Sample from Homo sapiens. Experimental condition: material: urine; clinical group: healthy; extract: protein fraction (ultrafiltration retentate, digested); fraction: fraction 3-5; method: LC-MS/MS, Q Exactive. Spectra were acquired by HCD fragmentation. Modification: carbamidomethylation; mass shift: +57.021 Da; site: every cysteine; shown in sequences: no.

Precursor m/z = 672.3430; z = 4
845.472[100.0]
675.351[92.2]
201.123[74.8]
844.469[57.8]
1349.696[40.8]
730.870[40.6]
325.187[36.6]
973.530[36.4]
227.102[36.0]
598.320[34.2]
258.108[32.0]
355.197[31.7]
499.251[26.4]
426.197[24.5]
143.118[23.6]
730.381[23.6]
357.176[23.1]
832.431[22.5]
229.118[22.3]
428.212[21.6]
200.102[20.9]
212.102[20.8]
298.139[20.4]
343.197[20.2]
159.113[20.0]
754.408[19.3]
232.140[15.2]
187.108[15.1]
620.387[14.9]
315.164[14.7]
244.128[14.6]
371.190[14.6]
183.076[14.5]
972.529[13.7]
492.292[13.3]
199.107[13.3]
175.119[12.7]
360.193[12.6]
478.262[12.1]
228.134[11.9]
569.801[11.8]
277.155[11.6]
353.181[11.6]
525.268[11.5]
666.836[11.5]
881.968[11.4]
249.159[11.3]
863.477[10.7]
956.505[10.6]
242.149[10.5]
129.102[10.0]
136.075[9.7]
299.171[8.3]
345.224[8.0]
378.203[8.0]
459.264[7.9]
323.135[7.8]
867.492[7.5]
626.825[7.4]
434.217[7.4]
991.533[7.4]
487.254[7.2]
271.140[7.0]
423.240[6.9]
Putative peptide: DLQAAPEAQVSVQPNFQQDKFLGR
Estimated probability: 99%
Other contenders: none found
Modifications: none
Elemental formula: C118H184N34O38
Monoisotopic mass: 2685.3511 Da
Share of listed intensity explained: 60%
Cleavages seen: 16 of 23
From protein: Prostaglandin-H2 D-isomerase (PTGDS, P41222)
Residues: 19-42
Measured neutral mass: 2685.343 Da
Stretches of unproven order: D1-L2, P6-Q9, S11-Q13, Q18-D19
Fragment annotation: y1 at 175.119, y2 at 232.140, y3 at 345.224, y4 at 492.292, y5 at 620.387, y7 at 863.477, y8 at 991.533, y9^2 at 569.801, y10^2 at 626.825, y11 at 1349.696, y11^2 at 675.351, y14^2 at 832.431, y15^2 at 881.968, b2 at 229.118, b3 at 357.176, b4 at 428.212, b5 at 499.251, y11-NH3^2 at 666.836, y12-H2O^2 at 730.381, y12-NH3^2 at 730.870, a2 at 201.123, internal-VS-CO at 159.113, internal-VS at 187.108, internal-PE-CO at 199.107, internal-QA at 200.102, internal-PN at 212.102, internal-PE at 227.102, internal-QV at 228.134, internal-LQ at 242.149, internal-DK at 244.128, internal-QAA at 271.140, internal-APE at 298.139, internal-AQV at 299.171, internal-QVS at 315.164, internal-VQP at 325.187, internal-PEAQ at 426.197, internal-PEAQV at 525.268
Probably co-isolated: EAGIQPSLLCVR (2+, m/z 671.86): b3 at 258.108, b4 at 371.190, y3 at 434.217, y7 at 844.469, y8 at 972.529